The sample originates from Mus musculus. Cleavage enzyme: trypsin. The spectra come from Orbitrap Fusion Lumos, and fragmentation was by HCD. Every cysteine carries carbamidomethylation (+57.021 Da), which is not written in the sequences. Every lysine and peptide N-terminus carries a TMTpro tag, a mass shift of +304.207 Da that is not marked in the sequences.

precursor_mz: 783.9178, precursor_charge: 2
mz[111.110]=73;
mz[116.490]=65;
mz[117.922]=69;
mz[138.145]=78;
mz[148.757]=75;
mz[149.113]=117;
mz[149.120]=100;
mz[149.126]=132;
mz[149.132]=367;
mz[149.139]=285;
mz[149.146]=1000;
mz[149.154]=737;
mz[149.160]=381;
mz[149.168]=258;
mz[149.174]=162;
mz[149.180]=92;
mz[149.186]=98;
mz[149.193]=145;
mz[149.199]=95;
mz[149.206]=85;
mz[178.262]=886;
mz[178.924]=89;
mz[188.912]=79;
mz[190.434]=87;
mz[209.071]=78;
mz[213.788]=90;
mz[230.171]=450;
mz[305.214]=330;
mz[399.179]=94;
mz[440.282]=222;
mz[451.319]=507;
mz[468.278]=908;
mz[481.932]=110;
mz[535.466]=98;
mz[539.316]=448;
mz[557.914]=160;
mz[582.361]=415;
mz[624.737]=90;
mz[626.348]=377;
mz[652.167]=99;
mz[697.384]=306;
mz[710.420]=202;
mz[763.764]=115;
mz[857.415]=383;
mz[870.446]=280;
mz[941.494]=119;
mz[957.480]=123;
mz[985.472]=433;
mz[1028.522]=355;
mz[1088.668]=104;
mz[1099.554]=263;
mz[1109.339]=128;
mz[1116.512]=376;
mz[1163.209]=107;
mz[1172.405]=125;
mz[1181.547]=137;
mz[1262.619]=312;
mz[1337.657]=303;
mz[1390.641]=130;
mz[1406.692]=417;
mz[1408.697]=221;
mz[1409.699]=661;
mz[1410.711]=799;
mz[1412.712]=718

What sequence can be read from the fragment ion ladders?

The precursor ion at m/z 783.9178 carries charge 2+, so its neutral mass is 1565.821 Da.

y series read C-terminus first; origin at water plus a proton (19.018):
y1 451.319: +432.301 = K(+304.21)
y2 582.361: +131.042 = M
y3 710.420: +128.059 = Q
y4 870.446: +160.026 = C(+57.02)
y5 941.494: +71.048 = A
y6 1028.522: +87.028 = S
y7 1099.554: +71.032 = A
Delta mass, final y ion to intact peptide (MH+): 467.27 = Y with the terminal +304.21

The b ladder begins at 1.007 (a proton) and is read from the N-terminus:
b1 468.278: +467.271 = Y with the terminal +304.21
b2 539.316: +71.038 = A
b3 626.348: +87.032 = S
b4 697.384: +71.036 = A
b5 857.415: +160.031 = C(+57.02)
b6 985.472: +128.057 = Q
b7 1116.512: +131.040 = M
Step from the final b ion to the whole peptide (MH+ - H2O): 432.31 = K(+304.21)

It matches YASACQMK, which is 1565.819 Da by calculation.

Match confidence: 0.99
Annotated peaks: b1 (468.278), y1 (451.319), b2 (539.316), b6 (985.472), y2 (582.361), b5 (857.415), b3 (626.348), b7 (1116.512), y6 (1028.522), tag ion (305.214), b4 (697.384), y4 (870.446), y7 (1099.554), a1 (440.282), y3 (710.420), a6 (957.480), y5 (941.494)